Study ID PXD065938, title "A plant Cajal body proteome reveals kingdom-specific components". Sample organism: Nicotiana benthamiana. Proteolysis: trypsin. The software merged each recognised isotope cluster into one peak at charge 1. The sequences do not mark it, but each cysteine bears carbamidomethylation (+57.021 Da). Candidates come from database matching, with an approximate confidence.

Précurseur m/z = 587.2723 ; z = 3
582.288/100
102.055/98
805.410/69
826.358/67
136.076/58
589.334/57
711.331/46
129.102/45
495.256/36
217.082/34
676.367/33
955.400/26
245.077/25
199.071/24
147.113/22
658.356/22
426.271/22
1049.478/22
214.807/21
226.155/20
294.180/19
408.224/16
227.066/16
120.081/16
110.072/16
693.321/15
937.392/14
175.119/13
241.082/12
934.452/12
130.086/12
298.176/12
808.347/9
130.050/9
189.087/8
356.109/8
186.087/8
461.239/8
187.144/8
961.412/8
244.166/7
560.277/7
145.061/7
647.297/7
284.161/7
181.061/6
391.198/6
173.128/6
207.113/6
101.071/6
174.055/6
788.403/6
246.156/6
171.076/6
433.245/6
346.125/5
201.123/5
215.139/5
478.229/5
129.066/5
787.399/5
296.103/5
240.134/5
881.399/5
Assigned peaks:
  102.06 imm E
  120.08 imm F
  129.10 y1-H2O
  130.09 y1-NH3
  136.08 imm Y
  147.11 y1
  173.13 int SL-CO
  189.09 int SE-CO
  199.07 int SE-H2O
  201.12 int SL
  217.08 int SE
  226.16 b2
  227.07 int ED-H2O
  245.08 int ED
  294.18 y2
  298.18 int PSL
  346.13 int SEE
  391.20 y3-NH3
  408.22 y3
  426.27 b4
  461.24 int PSLY
  478.23 y4-NH3
  495.26 y4
  582.29 y5
  589.33 b5
  658.36 b6-H2O
  676.37 b6
  693.32 y6-H2O
  711.33 y6
  787.40 b7-H2O
  805.41 b7
  808.35 y7-H2O
  826.36 y7
  934.45 b8
  937.39 y8-H2O
  955.40 y8
  1049.48 b9
Candidate: KPSLYSEEDESSNFK
Match confidence: 99%
Modifications: none
Monoisotopic mass: 1758.7948 Da
Precursor error: +0.1 ppm
Share of listed intensity explained: 83%
Protein match: Uncharacterized protein LOC104233798 (LOC104233798, A0A1U7XF27)
Position in protein: 271-285